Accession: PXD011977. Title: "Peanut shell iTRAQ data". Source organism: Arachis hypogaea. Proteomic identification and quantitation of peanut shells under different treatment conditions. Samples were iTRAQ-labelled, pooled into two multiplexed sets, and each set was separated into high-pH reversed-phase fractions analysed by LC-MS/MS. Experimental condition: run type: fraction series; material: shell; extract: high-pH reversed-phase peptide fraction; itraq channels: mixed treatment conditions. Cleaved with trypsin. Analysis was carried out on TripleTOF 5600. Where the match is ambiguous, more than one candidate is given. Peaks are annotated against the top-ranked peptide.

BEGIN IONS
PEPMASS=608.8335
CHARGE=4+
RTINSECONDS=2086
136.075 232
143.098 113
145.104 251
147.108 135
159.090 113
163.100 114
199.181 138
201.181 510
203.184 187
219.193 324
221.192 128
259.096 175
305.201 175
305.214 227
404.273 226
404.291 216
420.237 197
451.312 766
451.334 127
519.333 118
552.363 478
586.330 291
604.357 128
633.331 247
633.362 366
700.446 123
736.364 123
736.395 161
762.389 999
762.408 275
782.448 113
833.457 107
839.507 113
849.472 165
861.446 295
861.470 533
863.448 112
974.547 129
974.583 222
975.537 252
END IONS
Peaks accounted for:
m/z 451.312: y1 +K[+304.2054]
m/z 552.363: y2 +T
m/z 404.273: b1 +[+304.2054]-V
m/z 633.362: b3 +ND
m/z 762.389: b4 +E
m/z 861.470: b5 +V
m/z 974.547: b6 +L
m/z 839.507: y5-H2O
Plausible peptides:
  [+304.2054]-VNDEVLLLSDGN[+0.9840]GTFTK[+304.2054] isolated at M+1, long shot